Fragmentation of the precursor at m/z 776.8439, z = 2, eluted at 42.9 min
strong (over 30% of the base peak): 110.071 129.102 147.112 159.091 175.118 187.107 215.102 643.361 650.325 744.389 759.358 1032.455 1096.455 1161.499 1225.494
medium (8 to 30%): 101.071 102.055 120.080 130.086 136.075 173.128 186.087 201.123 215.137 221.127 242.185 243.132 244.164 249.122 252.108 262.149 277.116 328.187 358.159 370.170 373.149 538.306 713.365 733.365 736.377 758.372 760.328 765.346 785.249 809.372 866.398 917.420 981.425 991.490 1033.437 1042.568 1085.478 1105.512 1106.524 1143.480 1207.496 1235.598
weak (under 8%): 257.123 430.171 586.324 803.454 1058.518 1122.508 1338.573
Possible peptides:
1) DVIEDDTDSM(+15.99)QIR (prob. 99%)
Mods: oxidation on M10 | Elemental formula: C61H101N17O28S | Calculated mass: 1551.6723 Da | Precursor error: +0.6 ppm | Explained intensity: 37% | Protein: Phosphate transport regulator (VC_2441, Q9KPD1) | Protein's organism: Vibrio cholerae | Peptide ends: one end was not made by the enzyme | Residues the ladder does not order: D1-V2, S9-I12
Fragment ions: 175.118 -> y1 | 650.325 -> y5 | 765.346 -> y6 | 866.398 -> y7 | 981.425 -> y8 | 1096.455 -> y9 | 1225.494 -> y10 | 1338.573 -> y11 | 215.102 -> b2 | 328.187 -> b3 | 586.324 -> y5-CH4SO | 1032.455 -> y9-CH4SO | 1161.499 -> y10-CH4SO | 1207.496 -> y10-H2O | 187.107 -> a2 | 358.159 -> int IED | 101.071 -> Q immonium | 102.055 -> E immonium

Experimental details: Species sampled: Vibrio cholerae O1 biovar El Tor str. N16961. Conditions of this sample: material: cell lysate immunoprecipitate; genotype: wild type with SPA-tagged vcdP over-expression plasmid; treatment: anti-FLAG pull-down; medium: LB; time: mid-log phase. The digesting enzyme was trypsin. Peptides were fragmented with HCD and the spectra were recorded on Q Exactive Plus.